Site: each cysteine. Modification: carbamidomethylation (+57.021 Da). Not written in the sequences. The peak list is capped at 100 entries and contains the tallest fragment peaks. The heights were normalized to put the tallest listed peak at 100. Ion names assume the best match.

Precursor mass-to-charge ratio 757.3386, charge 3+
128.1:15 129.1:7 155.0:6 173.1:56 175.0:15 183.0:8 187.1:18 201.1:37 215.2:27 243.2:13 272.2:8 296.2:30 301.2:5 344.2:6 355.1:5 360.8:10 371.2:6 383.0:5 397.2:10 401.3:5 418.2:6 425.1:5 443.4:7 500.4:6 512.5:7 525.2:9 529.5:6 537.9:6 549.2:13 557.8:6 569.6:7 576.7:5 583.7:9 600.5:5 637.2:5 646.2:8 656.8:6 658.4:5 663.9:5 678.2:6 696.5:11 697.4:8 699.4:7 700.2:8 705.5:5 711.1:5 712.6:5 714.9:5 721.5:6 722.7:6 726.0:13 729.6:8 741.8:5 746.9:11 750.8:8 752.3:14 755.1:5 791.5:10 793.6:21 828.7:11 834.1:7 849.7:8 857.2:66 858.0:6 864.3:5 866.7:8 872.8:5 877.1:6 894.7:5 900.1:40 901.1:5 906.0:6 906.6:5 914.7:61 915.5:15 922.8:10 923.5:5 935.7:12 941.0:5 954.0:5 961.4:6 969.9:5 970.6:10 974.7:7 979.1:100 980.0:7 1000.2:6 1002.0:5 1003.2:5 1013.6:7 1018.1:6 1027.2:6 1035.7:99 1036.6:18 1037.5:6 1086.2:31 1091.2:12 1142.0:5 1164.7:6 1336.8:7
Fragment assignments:
* 175.0 = y1 +R
* 418.2 = y3 +NE
* 549.2 = y4 +M
* 696.5 = y5 +F
* 793.6 = y6 +P
* 397.2 = y6(2+)
* 576.7 = y9(2+) +DDE
* 746.9 = y12(2+) +RPS
* 828.7 = y13(2+) +Y
* 857.2 = y14(2+) +G
* 914.7 = y15(2+) +D
* 979.1 = y16(2+) +E
* 1035.7 = y17(2+) +I
* 1086.2 = y18(2+) +T
* 201.1 = b2 +VT
* 443.4 = b4 +IE
* 678.2 = y5-18
* 183.0 = b2-18
* 296.2 = b3-18
* 173.1 = a2
Peptide call: VTIEDGYRPSDDEPFMNER [confident]
Calculated monoisotopic mass: 2268.9957 Da | Error: -0.8 ppm | Bond coverage: 13 of 18 | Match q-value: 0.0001 | Observed mass: 2268.994 Da

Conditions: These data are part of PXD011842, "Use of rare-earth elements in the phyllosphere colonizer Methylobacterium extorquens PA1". Sampled organism(s): Methylorubrum extorquens PA1. Cleavage enzyme: trypsin. Peptides were fragmented with HCD and the spectra were recorded on Orbitrap Fusion. Fragment tolerance: 0.5 m/z.